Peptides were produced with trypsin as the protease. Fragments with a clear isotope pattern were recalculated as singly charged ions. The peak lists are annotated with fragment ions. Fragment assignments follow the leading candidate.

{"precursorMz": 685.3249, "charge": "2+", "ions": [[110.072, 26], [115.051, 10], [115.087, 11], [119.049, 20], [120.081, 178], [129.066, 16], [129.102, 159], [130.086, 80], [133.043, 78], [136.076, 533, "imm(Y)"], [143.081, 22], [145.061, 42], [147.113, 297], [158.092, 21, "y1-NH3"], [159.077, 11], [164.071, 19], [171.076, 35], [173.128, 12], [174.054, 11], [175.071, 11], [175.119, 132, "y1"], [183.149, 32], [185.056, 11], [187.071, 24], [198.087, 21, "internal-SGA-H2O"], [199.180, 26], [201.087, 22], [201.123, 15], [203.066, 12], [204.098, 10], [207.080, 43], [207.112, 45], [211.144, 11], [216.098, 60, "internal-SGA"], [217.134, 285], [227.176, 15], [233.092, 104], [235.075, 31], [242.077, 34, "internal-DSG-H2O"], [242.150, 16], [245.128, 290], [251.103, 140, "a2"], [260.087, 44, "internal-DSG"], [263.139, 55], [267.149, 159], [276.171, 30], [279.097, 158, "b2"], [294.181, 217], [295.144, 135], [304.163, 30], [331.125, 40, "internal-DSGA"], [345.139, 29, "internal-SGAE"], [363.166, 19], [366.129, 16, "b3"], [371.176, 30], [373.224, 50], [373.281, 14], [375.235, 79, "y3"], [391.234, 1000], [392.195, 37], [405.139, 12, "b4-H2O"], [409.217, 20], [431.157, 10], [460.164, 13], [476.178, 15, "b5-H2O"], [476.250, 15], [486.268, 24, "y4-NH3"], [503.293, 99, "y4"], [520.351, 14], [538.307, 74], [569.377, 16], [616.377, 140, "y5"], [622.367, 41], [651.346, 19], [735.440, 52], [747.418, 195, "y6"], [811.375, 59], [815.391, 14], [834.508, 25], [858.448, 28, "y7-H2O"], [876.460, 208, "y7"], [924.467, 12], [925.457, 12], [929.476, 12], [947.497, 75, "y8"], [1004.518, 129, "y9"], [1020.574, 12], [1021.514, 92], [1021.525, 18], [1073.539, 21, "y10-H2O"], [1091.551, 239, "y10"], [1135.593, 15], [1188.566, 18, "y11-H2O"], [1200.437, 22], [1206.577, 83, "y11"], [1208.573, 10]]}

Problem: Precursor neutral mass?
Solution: M = (m/z − 1.00728) × 2 = 1368.635 Da.

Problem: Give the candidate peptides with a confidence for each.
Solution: YDSGAEMLQSLR
Assignment confidence: near certain
Other contenders: -

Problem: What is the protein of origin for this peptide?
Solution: SFRICE_000082 (SFRICE_000082, A0A2H1X338, Spodoptera frugiperda), residues 98 to 109; the same sequence is also encoded elsewhere (other genes: 2).

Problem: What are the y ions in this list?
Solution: y1, y3, y4, y5, y6, y7, y8, y9, y10 and y11.